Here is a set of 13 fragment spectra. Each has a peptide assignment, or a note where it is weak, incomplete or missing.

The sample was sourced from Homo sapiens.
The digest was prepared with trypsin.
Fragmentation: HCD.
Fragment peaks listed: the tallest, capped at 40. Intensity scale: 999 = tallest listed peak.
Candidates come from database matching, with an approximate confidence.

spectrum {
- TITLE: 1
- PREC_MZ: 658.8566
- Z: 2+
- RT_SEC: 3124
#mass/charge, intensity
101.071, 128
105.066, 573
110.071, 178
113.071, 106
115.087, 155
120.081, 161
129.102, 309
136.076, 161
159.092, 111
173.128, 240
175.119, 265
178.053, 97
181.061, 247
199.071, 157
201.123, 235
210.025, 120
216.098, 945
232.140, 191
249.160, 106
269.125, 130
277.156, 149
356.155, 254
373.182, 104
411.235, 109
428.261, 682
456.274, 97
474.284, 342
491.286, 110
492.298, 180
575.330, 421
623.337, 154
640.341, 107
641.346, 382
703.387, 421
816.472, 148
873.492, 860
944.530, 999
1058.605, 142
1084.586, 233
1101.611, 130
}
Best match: (+42.01)-SSRAGLQFPVGR
Assignment confidence: very high
Residues the ladder does not order: S1-R3, P9-V10
Marked peaks:
101.071: imm Q
120.081: imm F
175.119: y1
199.071: b2-H2O
232.140: y2
356.155: b3-NH3
373.182: b3
411.235: y4-NH3
428.261: y4
575.330: y5
703.387: y6
816.472: y7
873.492: y8
944.530: y9

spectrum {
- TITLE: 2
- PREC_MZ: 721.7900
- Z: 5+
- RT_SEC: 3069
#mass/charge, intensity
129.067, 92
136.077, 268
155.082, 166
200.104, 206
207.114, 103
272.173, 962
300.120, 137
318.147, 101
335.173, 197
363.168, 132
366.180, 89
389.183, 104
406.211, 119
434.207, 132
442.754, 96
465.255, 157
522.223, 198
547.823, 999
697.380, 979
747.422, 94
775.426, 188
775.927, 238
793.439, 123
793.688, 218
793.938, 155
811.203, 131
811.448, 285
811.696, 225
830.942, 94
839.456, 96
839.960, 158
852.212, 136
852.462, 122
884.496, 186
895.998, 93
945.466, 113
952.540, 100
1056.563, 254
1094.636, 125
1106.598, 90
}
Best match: AGAYAAALQGYRDGVHVLLQGVPSDPLPARQEGVK with an M+1 precursor
Assignment confidence: high
Residues the ladder does not order: A1-G2, A6-V17, P23-D25, P26-L27, P28-K35
Marked peaks:
129.067: b2
136.077: imm Y
200.104: b3
300.120: int. PSD
335.173: a4
363.168: b4
406.211: a5
434.207: b5
442.754: y8++
465.255: y13+++
547.823: y10++
697.380: y13++
775.426: y15++
775.927: y15++ 13C
830.942: y16-NH3++
839.456: y16++
839.960: y16++ 13C
884.496: y8
895.998: y17++
952.540: y18++
1056.563: b21++
1094.636: y10

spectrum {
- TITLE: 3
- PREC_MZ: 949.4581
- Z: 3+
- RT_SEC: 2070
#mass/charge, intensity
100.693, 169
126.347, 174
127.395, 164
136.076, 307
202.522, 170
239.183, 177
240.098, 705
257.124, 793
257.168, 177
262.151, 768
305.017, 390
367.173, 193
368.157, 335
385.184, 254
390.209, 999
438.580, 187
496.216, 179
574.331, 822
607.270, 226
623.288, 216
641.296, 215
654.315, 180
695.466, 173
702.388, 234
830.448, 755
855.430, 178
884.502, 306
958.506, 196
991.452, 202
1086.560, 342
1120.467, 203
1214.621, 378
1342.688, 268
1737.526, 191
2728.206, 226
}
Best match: LSYDQQQQQQQQQQQQQQALQSR with an M+1 precursor
Assignment confidence: high
Residues the ladder does not order: L1-Q5, A19-L20, S22-R23
Marked peaks:
136.076: imm Y
257.124: int. QQ
262.151: y2
385.184: int. QQQ
390.209: y3
574.331: y5
607.270: b5
702.388: y6
830.448: y7
958.506: y8
991.452: b8
1086.560: y9
1214.621: y10
1342.688: y11

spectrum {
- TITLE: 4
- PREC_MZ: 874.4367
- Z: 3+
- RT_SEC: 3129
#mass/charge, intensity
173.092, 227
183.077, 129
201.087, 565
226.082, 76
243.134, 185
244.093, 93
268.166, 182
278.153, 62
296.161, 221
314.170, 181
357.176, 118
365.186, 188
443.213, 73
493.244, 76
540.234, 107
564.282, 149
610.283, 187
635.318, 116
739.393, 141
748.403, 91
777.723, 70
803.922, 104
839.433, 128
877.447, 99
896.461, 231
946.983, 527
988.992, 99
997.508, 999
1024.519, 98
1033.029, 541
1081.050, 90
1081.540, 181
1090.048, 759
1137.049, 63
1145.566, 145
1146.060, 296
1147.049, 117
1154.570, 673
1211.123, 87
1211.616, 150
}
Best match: EAIENATTNAEVLRTMELAAQSMK
Assignment confidence: very high
Residues the ladder does not order: E1-A2, V12-M16, M23-K24
Marked peaks:
173.092: a2
183.077: b2-H2O
201.087: b2
226.082: int. EN-H2O
243.134: int. IE
244.093: int. EN
278.153: y2
296.161: b3-H2O
314.170: b3
357.176: int. IEN
365.186: y3
443.213: b4
493.244: y4
540.234: b5-NH3
564.282: y5
610.283: b6-H2O
635.318: y6
739.393: y13++
748.403: y7
803.922: y14++
839.433: y15++
877.447: y8
896.461: y16++
946.983: y17++
988.992: y18-NH3++
997.508: y18++
1024.519: y19-NH3++
1033.029: y19++
1081.050: y20-H2O++
1081.540: y20-NH3++
1090.048: y20++
1145.566: y21-H2O++
1146.060: y21-NH3++
1154.570: y21++

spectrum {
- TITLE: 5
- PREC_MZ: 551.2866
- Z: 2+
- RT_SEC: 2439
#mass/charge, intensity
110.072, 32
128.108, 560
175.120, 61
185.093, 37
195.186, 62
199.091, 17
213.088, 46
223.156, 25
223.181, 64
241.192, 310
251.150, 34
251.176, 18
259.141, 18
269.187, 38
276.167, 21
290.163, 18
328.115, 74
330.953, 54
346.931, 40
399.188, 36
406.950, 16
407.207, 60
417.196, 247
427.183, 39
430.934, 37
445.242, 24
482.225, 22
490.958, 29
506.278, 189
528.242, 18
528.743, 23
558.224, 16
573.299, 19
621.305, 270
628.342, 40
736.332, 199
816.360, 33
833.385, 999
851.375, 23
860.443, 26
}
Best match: (+42.01)-LIPDDVMTR
Assignment confidence: very high
Residues the ladder does not order: L1-I2
Marked peaks:
128.108: a1
175.120: y1
185.093: int. PD-CO
213.088: int. PD
241.192: a2
251.176: b2-H2O
259.141: y2-NH3
269.187: b2
276.167: y2
328.115: int. PDD
407.207: y3
417.196: y7++
427.183: int. PDDV
506.278: y4
558.224: int. PDDVM
621.305: y5
736.332: y6
816.360: y7-NH3
833.385: y7

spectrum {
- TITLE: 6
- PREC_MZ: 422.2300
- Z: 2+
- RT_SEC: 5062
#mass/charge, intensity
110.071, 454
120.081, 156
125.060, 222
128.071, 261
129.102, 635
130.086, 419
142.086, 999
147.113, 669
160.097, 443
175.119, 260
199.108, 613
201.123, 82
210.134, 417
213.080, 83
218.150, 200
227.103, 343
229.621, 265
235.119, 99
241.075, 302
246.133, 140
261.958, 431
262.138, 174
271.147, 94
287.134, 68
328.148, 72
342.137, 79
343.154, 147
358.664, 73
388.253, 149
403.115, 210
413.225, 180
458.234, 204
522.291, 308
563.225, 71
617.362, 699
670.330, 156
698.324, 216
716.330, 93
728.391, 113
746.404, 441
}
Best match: PQ(+0.98)TQGLAK
Assignment confidence: high
Residues the ladder does not order: G5-L6
Marked peaks:
129.102: y1-H2O
130.086: y1-NH3
147.113: y1
199.108: a2
201.123: y2-NH3
218.150: y2
227.103: b2
287.134: int. TQG
328.148: b3
388.253: y4
413.225: parent-H2O++
617.362: y6
728.391: y7-H2O
746.404: y7

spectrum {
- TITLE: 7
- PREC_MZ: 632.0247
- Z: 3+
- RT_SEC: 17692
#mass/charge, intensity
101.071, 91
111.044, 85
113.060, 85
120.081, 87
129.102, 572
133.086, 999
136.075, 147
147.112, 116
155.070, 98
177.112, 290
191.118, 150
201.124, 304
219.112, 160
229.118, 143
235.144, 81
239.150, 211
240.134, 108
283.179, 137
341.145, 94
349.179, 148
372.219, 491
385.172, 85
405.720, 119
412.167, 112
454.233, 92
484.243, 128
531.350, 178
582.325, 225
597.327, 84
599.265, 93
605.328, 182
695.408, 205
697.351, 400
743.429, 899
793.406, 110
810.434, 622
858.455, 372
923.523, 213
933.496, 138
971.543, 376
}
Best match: DIKPQN(+0.98)LLLDPDTAVLK
Assignment confidence: high
Could also be: DIKPQ(+0.98)NLLLDPDTAVLK - very low
These differ only in where the modification sits.
Residues the ladder does not order: D1-I2, K3-Q5, P11-D12, T13-L16
Marked peaks, taking the likeliest candidate:
101.071: imm Q
129.102: y1-H2O
147.112: y1
201.124: a2
229.118: b2
341.145: int. PQN(+0.98)
349.179: b6++
372.219: y7++
385.172: int. PDTA
405.720: b7++
454.233: int. PQN(+0.98)L
484.243: int. PDTAV
531.350: y5
582.325: b5
597.327: int. PDTAVL
697.351: b6
743.429: y7
793.406: b7-NH3
810.434: b7
858.455: y8
923.523: b8
971.543: y9

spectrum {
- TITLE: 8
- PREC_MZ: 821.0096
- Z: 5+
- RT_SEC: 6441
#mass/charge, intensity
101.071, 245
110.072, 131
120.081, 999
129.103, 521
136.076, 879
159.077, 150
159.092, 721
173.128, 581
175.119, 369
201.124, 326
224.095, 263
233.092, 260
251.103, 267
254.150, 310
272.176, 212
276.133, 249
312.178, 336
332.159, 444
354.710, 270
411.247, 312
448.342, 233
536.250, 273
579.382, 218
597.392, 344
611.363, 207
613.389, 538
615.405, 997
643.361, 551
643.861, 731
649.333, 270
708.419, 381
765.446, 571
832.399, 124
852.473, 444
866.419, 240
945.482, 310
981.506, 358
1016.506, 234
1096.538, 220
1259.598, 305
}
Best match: YSVWIGGSILASLSTFQQMWISKQEYDESGPSIVHR with an M+1 precursor
Assignment confidence: moderate
Could also be: YSVWIGGSILASLSTFQQ(+0.98)MWISKQEYDESGPSIVHR - very low; YSVWIGGSILASLSTFQ(+0.98)QMWISKQEYDESGPSIVHR - very low
Marked peaks, taking the likeliest candidate:
101.071: imm Q
110.072: imm H
120.081: imm F
136.076: imm Y
159.077: int. AS
159.092: imm W
173.128: int. SI-CO
175.119: y1
201.124: int. SI
233.092: b2-H2O
251.103: b2
276.133: int. FQ
312.178: y2
332.159: b3-H2O
354.710: y6++
411.247: y3
536.250: b4
611.363: y5
649.333: b5
708.419: y6
765.446: y7
832.399: b8-H2O
852.473: y8
866.419: y15++
945.482: b9-H2O
981.506: y9
1096.538: y10
1259.598: y11

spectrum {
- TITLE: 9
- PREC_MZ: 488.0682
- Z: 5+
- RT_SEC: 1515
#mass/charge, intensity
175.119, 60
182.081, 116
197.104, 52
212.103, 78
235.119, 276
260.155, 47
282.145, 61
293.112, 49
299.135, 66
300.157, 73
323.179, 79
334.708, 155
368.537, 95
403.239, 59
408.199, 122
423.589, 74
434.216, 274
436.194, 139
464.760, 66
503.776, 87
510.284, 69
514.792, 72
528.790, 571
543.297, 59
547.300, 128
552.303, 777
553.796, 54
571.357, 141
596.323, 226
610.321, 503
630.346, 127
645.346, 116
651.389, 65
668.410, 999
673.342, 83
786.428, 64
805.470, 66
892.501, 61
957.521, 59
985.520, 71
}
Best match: PHAQIPQRQYLPNSHPPTVVR with an M+1 precursor
Assignment confidence: high
Residues the ladder does not order: P1-H2, A3-Q4, P6-R8, P17-V20
Marked peaks:
175.119: y1
212.103: int. PN
235.119: b2
299.135: int. PNS
334.708: y6++
368.537: y10+++
403.239: y7++
434.216: b4
436.194: int. PNSH
464.760: b8++
503.776: y9++
528.790: b9++
543.297: y10-H2O++
547.300: b5
552.303: y10++
571.357: y5
610.321: b10++
630.346: y16+++
651.389: y6-NH3
668.410: y6
673.342: int. PQRQY
786.428: int. PQRQYL
805.470: y7
892.501: y8

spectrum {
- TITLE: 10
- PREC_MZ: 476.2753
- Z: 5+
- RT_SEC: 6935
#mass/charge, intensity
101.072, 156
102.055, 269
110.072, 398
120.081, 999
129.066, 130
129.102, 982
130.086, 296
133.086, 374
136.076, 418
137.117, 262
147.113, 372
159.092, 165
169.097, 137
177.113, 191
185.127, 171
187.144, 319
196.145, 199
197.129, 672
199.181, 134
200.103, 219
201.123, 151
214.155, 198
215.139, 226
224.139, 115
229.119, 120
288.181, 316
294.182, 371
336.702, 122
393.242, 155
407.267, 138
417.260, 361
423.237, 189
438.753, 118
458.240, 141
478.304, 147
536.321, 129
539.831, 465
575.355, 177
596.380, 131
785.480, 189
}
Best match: QLAQIKEM(+15.99)VELPLRHPALFK
Assignment confidence: high
Residues the ladder does not order: Q1-E10, P12-H15
Marked peaks:
101.072: a1
102.055: imm E
110.072: imm H
120.081: imm F
129.102: y1-H2O
130.086: y1-NH3
147.113: y1
169.097: int. PA
185.127: int. LA
200.103: int. AQ
201.123: int. VE-CO
214.155: a2
224.139: b2-H2O
229.119: int. VE
288.181: y5++
294.182: y2
407.267: y3
423.237: b4-H2O
478.304: y4
536.321: b5-H2O
539.831: y9++
575.355: y5
596.380: y10++

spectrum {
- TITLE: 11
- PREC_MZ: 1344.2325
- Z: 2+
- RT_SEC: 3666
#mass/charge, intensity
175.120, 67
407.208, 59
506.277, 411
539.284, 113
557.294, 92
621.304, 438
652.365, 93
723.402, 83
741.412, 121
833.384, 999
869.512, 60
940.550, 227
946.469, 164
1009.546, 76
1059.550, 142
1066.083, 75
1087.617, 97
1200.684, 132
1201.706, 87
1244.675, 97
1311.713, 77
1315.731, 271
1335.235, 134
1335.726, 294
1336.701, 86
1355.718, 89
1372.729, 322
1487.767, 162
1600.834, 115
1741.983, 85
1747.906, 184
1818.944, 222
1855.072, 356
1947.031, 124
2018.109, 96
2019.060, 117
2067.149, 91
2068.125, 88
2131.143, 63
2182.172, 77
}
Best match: GTEIGVLAKAFIDQGKLIPDDVMTR
Assignment confidence: very high
Residues the ladder does not order: G1-V6, G15-K16, P19-D20, M23-T24
Marked peaks:
175.120: y1
407.208: y3
506.277: y4
539.284: b6-H2O
557.294: b6
621.304: y5
652.365: b7-H2O
723.402: b8-H2O
741.412: b8
833.384: y7
869.512: b9
940.550: b10
946.469: y8
1009.546: y18++
1059.550: y9
1066.083: y19++
1087.617: b11
1244.675: y11
1315.731: b13
1335.235: parent-H2O++
1335.726: parent-NH3++
1355.718: y12-NH3
1372.729: y12
1487.767: y13
1600.834: y14
1741.983: b17
1747.906: y15
1818.944: y16
1855.072: b18
1947.031: y17
2067.149: b20
2131.143: y19
2182.172: b21

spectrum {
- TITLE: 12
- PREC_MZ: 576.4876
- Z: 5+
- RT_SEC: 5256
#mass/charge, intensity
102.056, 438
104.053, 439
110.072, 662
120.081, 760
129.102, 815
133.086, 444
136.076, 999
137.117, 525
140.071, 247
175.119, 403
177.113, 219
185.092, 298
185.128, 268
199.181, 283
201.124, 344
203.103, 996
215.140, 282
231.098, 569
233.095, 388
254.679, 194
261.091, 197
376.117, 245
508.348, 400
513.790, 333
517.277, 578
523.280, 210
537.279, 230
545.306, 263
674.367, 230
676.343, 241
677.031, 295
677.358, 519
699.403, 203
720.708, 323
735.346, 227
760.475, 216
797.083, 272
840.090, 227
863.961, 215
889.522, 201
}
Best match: TEMEDLMSSKDDVGKSVHELEKSKR
Assignment confidence: high
Residues the ladder does not order: T1-E2, M3-L6, S8-K10, D11-V13, G14-V17, L20-K24
Marked peaks:
102.056: imm E
104.053: imm M
110.072: imm H
175.119: y1
203.103: a2
231.098: b2
376.117: int. MED
513.790: y8++
677.031: y18+++
699.403: y12++
720.708: y19+++
760.475: y6
863.961: y15++
889.522: y7

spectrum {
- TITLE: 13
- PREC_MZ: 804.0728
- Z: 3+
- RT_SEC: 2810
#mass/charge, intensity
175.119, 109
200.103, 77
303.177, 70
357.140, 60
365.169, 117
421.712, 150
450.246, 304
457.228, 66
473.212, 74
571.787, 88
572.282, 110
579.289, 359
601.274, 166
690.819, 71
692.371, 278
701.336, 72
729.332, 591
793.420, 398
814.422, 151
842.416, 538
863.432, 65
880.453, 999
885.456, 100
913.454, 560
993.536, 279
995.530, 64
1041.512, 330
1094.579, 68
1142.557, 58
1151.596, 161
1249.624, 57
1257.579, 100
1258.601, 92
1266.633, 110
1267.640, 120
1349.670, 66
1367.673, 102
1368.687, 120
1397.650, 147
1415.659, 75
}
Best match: (+42.01)-RFEQQLAQTDGTLSTLEFQR
Assignment confidence: very high
Residues the ladder does not order: R1-Q8
Marked peaks:
175.119: y1
200.103: int. AQ
303.177: y2
450.246: y3
579.289: y4
692.371: y5
793.420: y6
863.432: y7-NH3
880.453: y7
993.536: y8
1094.579: y9
1151.596: y10
1266.633: y11
1267.640: y11 13C
1349.670: y12-H2O
1367.673: y12
1368.687: y12 13C